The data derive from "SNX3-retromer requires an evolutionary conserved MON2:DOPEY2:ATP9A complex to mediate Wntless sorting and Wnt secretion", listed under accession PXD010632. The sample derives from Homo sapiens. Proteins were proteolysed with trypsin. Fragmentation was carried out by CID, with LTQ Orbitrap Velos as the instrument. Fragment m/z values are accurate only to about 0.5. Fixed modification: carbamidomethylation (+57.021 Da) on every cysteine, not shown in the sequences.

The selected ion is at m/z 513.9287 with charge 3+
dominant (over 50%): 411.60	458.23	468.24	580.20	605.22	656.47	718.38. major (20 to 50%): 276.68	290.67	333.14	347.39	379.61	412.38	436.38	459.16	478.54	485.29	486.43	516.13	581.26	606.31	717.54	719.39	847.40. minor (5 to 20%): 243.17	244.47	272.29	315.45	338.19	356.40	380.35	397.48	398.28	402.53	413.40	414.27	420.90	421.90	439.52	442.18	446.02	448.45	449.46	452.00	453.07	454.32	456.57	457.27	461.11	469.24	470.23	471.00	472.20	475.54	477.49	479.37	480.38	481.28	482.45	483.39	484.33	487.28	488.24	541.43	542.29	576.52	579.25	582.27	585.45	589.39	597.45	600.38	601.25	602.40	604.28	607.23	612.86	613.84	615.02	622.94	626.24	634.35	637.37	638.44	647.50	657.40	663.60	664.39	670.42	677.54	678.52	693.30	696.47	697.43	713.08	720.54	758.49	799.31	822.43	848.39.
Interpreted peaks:
458.23 → y3 +WSR(+10)
605.22 → y4 +F
718.38 → y5 +L
847.40 → y6 +E
613.84 → y9^2+ +EHL
580.20 → b4
693.30 → b5 +L
347.39 → b5^2+
822.43 → b6 +E
411.60 → b6^2+
468.24 → b7^2+ +L
459.16 → y3 iso1
581.26 → b4 iso1
606.31 → y4 iso1
719.39 → y5 iso1
848.39 → y6 iso1
Sequences that fit:
* M(ox)R(+10)EHLELFWSR(+10): 0.99
Molecular formula: C56[13C]12H102N12[15N]8O18S
Monoisotopic mass: 1538.7567 Da
Precursor mass error: +4.9 ppm
Matched intensity: 39%
Bond coverage: 6 of 10
Species: Homo sapiens
Neutral mass: 1538.764 Da
Order taken from the database: M1-R2, E3-H4, W9-R11